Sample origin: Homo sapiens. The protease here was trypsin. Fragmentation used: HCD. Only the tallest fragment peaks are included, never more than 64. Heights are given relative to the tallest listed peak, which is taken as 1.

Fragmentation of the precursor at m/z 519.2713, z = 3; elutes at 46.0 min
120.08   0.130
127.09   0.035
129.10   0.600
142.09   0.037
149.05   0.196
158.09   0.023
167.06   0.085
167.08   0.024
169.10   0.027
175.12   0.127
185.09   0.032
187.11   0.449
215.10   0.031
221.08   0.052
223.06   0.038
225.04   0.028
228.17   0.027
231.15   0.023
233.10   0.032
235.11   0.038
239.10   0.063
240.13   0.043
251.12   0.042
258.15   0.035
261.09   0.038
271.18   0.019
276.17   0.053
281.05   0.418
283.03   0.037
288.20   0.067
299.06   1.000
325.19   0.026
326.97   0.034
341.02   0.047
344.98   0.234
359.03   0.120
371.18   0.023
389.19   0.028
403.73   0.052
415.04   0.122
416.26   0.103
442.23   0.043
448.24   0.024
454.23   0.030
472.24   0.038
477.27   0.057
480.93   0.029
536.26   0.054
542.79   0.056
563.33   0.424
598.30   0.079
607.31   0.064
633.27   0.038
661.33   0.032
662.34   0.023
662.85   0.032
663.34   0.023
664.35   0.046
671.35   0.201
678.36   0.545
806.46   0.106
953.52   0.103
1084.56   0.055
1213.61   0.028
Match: DVKEMFKDFQLR
Confidence: 99%
Also possible: nothing close
Chemical formula: C70H110N18O20S
Mass error: +3.6 ppm
Explained intensity: 48%
Cleavages seen: 11 of 11
Protein: Disabled homolog 2 (DAB2, P98082)
Location: 650-661
Taxon: Homo sapiens
Measured neutral mass: 1554.792 Da
Identified fragments:
120.08   0.130 Imm-F
127.09   0.035 unassigned
129.10   0.600 unassigned
142.09   0.037 unassigned
149.05   0.196 unassigned
158.09   0.023 y1-17
167.06   0.085 unassigned
167.08   0.024 unassigned
169.10   0.027 unassigned
175.12   0.127 y1
185.09   0.032 unassigned
187.11   0.449 a2
215.10   0.031 b2
221.08   0.052 unassigned
223.06   0.038 unassigned
225.04   0.028 unassigned
228.17   0.027 internal-VK
231.15   0.023 unassigned
233.10   0.032 internal-EM-28
235.11   0.038 unassigned
239.10   0.063 unassigned
240.13   0.043 internal-KE-18
251.12   0.042 unassigned
258.15   0.035 internal-KE
261.09   0.038 internal-EM
271.18   0.019 y2-17
276.17   0.053 internal-FK
281.05   0.418 unassigned
283.03   0.037 unassigned
288.20   0.067 y2
299.06   1.000 unassigned
325.19   0.026 b3-18
326.97   0.034 unassigned
341.02   0.047 unassigned
344.98   0.234 unassigned
359.03   0.120 unassigned
371.18   0.023 internal-KEM-18
389.19   0.028 internal-KEM
403.73   0.052 y6^2
415.04   0.122 unassigned
416.26   0.103 y3
442.23   0.043 unassigned
448.24   0.024 unassigned
454.23   0.030 b4-18
472.24   0.038 b4
477.27   0.057 y7^2
480.93   0.029 y11^3
536.26   0.054 internal-KEMF
542.79   0.056 y8^2
563.33   0.424 y4
598.30   0.079 y9-18^2
607.31   0.064 y9^2
633.27   0.038 unassigned
661.33   0.032 y5-17
662.34   0.023 y10-18^2
662.85   0.032 y10-17^2
663.34   0.023 unassigned
664.35   0.046 unassigned
671.35   0.201 y10^2
678.36   0.545 y5
806.46   0.106 y6
953.52   0.103 y7
1084.56   0.055 y8
1213.61   0.028 y9